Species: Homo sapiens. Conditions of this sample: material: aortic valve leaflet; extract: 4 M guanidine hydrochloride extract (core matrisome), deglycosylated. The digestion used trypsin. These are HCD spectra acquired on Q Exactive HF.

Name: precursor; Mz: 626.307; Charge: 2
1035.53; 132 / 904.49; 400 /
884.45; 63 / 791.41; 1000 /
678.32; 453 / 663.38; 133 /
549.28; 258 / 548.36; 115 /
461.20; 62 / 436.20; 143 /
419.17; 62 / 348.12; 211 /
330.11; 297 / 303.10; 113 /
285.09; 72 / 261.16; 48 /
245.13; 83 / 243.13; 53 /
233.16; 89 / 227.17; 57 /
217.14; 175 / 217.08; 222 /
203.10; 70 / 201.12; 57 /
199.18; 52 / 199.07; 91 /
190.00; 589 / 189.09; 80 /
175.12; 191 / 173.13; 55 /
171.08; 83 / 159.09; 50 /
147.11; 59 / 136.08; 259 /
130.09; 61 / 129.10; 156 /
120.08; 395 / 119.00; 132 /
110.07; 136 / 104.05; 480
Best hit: N(deam)TMILEIC(cam)TR, probability 0.98
Modified residues: deamidation on N1 and carbamidomethylation on C8; Chemical formula: C51H90N14O18S2; Matched intensity: 62%; Cleavages seen: 7 of 9; Protein's organism: Homo sapiens
Explained peaks:
1035.53; 132 = y(8) / 904.49; 400 = y(7) /
884.45; 63 = ? / 791.41; 1000 = y(6) /
678.32; 453 = y(5) / 663.38; 133 = ? /
549.28; 258 = y(4) / 548.36; 115 = ? /
461.20; 62 = b(4) / 436.20; 143 = y(3) /
419.17; 62 = y(3)-NH3 / 348.12; 211 = b(3) /
330.11; 297 = b(3)-H2O / 303.10; 113 = ? /
285.09; 72 = ? / 261.16; 48 = ? /
245.13; 83 = int. MI / 243.13; 53 = int. LE /
233.16; 89 = ? / 227.17; 57 = int. IL /
217.14; 175 = int. MI-CO / 217.08; 222 = b(2) /
203.10; 70 = ? / 201.12; 57 = ? /
199.18; 52 = int. IL-CO / 199.07; 91 = b(2)-H2O /
190.00; 589 = ? / 189.09; 80 = a(2) /
175.12; 191 = y(1) / 173.13; 55 = ? /
171.08; 83 = ? / 159.09; 50 = ? /
147.11; 59 = ? / 136.08; 259 = ? /
130.09; 61 = ? / 129.10; 156 = ? /
120.08; 395 = ? / 119.00; 132 = ? /
110.07; 136 = ? / 104.05; 480 = imm M